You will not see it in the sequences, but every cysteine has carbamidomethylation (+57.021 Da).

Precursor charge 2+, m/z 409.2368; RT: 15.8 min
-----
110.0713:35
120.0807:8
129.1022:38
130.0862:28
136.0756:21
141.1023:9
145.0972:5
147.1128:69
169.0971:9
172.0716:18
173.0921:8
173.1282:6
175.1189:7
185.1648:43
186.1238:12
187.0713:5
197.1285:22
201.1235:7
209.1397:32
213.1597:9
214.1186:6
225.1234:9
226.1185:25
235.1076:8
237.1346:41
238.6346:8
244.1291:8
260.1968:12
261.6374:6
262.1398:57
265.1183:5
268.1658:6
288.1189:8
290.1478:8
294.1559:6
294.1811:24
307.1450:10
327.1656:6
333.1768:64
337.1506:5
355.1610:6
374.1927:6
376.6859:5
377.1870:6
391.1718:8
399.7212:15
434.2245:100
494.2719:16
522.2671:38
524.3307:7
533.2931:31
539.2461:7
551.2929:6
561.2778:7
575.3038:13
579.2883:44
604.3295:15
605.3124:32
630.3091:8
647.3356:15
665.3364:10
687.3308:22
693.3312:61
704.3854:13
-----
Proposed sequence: LVDTIEK
Conf.: 75%
Next best: nothing close
Neutral mass: 816.459 Da
Peak labels: y1-H2O 129.1022; y1-NH3 130.0862; y1 147.1128; a2 185.1648; b2 213.1597; y4-NH3++ 237.1346; y5-H2O++ 294.1559; y5 605.3124; y6 704.3854
Likely also present: HVGDLGNVTADK, charge 3, m/z 409.21; its peaks: y2 262.1398; y3 333.1768; y4 434.2245; b5 522.2671; y5 533.2931; b6 579.2883; y6 647.3356; b7 693.3312

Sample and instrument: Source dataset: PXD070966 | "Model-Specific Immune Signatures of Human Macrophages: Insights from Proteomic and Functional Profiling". Source organism: Homo sapiens. The enzyme used for digestion was trypsin. Acquisition details: instrument Orbitrap Exploris 480, fragmentation HCD.